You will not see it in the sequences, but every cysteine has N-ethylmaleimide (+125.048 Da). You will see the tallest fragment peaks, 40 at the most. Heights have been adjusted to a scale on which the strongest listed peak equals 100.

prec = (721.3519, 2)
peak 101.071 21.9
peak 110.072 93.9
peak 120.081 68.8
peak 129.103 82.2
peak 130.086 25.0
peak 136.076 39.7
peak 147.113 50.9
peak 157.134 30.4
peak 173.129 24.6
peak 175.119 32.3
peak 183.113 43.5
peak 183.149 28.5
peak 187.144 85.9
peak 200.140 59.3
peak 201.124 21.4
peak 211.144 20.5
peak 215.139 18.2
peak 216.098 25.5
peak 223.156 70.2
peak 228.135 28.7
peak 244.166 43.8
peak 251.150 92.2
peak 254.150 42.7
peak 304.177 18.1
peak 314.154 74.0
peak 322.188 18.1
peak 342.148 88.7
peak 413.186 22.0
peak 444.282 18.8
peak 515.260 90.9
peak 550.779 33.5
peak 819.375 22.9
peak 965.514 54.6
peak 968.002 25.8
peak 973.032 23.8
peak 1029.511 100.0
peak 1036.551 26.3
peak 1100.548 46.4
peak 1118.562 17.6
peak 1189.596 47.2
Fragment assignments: 147.113 [y1 +K], 444.282 [y4 +PSL], 819.375 [y6 +CM(+15.99)], 1029.511 [y8 +PL], 515.260 [y8++], 1100.548 [y9 +A], 550.779 [y9++], 342.148 [b2 +LC], 413.186 [b3 +A], 129.103 [y1-H2O], 130.086 [y1-NH3], 965.514 [y8-CH4SO], 1036.551 [y9-CH4SO], 314.154 [a2]
Assignment: LCAPLCM(+15.99)PSLK
Confidence in the match: 0.90
Also possible: nothing close
Modifications: oxidation on M7 | Calculated mass: 1440.6815 Da | Intensity explained: 41% | Backbone bonds with an ion: 5 of 10 | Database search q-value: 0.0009 | Source protein: Ubiquitin conjugation factor E4 A (Ube4A, Q9U4F8) | Location: 360-370 | Observed mass: 1440.689 Da | Residues whose order the peaks leave open: L1-C2, P4-L5, C6-M7, P8-L10

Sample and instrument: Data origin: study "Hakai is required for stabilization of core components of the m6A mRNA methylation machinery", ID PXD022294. The specimen is from Drosophila melanogaster. The sample: strain: S2R+; material: cells; genotype: control knockdown (lacZ dsRNA). Digestion: trypsin. Fragment spectra were generated by HCD and measured on Q Exactive Plus.